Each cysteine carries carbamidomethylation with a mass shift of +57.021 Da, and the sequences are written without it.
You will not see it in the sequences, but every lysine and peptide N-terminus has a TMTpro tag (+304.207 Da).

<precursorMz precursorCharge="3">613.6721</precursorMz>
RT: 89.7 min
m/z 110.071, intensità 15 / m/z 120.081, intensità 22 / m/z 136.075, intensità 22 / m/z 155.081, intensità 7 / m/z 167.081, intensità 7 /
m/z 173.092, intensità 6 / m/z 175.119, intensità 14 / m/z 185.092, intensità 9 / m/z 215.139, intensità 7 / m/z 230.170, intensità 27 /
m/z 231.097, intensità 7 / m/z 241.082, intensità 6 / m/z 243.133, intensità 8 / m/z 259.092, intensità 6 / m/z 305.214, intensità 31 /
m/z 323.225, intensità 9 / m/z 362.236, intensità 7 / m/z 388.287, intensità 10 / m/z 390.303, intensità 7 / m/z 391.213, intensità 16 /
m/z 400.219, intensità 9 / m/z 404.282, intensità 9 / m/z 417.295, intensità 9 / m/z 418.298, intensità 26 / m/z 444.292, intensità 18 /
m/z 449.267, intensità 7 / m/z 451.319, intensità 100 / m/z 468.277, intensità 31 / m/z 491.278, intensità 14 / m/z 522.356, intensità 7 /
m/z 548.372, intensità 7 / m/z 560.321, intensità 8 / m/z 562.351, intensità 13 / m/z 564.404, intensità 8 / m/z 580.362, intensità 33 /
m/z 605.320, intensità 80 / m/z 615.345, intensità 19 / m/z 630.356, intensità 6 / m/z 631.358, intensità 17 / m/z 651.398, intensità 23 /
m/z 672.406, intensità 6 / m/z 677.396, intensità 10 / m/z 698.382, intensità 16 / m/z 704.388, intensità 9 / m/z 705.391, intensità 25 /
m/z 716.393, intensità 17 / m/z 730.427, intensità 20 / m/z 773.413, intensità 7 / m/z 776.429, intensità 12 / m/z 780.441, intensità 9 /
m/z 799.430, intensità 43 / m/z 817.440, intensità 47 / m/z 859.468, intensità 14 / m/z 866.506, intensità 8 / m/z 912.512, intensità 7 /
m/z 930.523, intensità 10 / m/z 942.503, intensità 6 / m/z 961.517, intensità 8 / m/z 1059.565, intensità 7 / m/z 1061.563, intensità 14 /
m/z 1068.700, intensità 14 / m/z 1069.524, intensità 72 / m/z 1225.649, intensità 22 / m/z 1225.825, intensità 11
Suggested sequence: YFTTLEEAEK
Certainty: 99%
Formula: C72[13C]14H133N13[15N]4O26
Calculated monoisotopic mass: 1837.9959 Da
Precursor error: -0.8 ppm
Share of listed intensity explained: 41%
Backbone bonds with an ion: 9 of 9
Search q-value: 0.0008
Protein's organism: Mus musculus
Order taken from the database: none
Ion assignments:
- imm. F, 120.081
- imm. Y, 136.075
- whole tag, 305.214
- y1, 451.319
- b1, 468.277
- y2-H2O, 562.351
- y2, 580.362
- b2, 615.345
- y3, 651.398
- b3-H2O, 698.382
- b3, 716.393
- y4, 780.441
- b4-H2O, 799.430
- b4, 817.440
- b5-H2O, 912.512
- b5, 930.523
- b6, 1059.565
Another precursor seems to contribute: GENVATTEVADVLGR (3+, m/z 612.33): y1 175.119, y4 444.292, b2 491.278, b3 605.320, y6 630.356, b4 704.388

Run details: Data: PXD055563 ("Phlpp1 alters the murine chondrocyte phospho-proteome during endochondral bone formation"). Source organism: Mus musculus. Conditions of this sample: material: chondrocytes; extract: total protein (unenriched); fraction: 04. The peptides result from digestion with trypsin. The peptides were measured on Orbitrap Fusion Lumos.